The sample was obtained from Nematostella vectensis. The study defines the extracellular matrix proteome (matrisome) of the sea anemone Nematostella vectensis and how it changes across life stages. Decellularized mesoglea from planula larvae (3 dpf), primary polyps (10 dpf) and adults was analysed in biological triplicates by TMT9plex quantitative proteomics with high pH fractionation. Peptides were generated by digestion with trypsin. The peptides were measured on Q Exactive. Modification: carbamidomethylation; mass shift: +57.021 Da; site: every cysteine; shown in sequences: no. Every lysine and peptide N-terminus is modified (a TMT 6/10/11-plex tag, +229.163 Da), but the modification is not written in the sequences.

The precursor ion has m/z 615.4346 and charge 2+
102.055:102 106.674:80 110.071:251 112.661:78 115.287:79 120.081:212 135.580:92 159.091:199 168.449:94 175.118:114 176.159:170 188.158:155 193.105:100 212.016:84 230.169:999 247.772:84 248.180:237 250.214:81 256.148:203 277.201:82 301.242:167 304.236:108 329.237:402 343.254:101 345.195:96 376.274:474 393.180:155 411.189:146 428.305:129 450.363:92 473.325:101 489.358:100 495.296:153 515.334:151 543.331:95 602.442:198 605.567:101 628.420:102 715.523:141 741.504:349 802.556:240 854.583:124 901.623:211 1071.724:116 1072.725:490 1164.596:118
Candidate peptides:
#1 VVSLLIK (prob. 99%)
Modified residues: only the fixed ones; Chemical formula: C53[13C]8H110N10[15N]2O13; Precursor mass error: +1.8 ppm; Species: Nematostella vectensis; Measured neutral mass: 1228.855 Da; Order not fixed by the main ion series: none
Fragment matches:
intact tag	230.169
y1	376.274
b1	329.237
b5	741.504
y5	802.556
y6	901.623
y3	602.442
a1	301.242
b3	515.334
y4	715.523
b2	428.305
b6	854.583
b4	628.420
y2	489.358